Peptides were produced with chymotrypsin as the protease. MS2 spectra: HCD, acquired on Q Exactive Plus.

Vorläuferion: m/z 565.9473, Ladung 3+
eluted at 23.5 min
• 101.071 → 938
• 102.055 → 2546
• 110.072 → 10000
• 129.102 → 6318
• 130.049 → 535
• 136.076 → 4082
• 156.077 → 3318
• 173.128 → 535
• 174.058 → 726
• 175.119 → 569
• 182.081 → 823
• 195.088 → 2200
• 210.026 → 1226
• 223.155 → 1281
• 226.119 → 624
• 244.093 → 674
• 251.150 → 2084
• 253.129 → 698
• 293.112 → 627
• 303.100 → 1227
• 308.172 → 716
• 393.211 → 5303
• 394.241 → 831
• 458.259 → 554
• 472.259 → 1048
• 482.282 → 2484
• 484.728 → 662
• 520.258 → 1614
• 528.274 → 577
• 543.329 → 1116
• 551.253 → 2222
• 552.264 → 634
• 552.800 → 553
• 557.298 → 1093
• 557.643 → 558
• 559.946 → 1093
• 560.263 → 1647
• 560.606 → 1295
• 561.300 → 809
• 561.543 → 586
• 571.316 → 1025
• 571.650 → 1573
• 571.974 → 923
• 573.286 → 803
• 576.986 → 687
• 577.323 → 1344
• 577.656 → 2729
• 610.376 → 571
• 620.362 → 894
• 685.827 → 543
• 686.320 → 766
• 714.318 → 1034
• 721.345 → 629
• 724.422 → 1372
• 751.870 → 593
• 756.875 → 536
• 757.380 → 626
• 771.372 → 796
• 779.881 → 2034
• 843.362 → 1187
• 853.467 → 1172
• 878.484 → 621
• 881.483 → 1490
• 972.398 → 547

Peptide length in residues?
It has 14 residues.

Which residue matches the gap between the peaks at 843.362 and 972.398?
Subtraction gives 129.036, which matches the residue mass of glutamate (E) (129.043).

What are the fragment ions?
156.08 y(1) +H; 482.28 y(4) +ARV; 610.38 y(5) +K; 724.42 y(6) +N; 853.47 y(7) +E; 573.29 y(9) 2+ +YE; 779.88 y(13) 2+; 520.26 y(13) 3+; 195.09 b(2) +HG; 308.17 b(3) +I; 551.25 b(5) +QD; 714.32 b(6) +Y; 843.36 b(7) +E; 972.40 b(8) +E; 721.35 b(12) 2+; 685.83 y(11)-H2O 2+; 686.32 y(11)-NH3 2+; 771.37 y(13)-NH3 2+; 559.95 prec-H2O 3+; 560.26 prec-NH3 3+; 244.09 int QD; 293.11 int YE; 101.07 Q immonium; 102.06 E immonium; 110.07 H immonium; 136.08 Y immonium

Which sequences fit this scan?
HGIQDYEENKARVH (prob. 90%)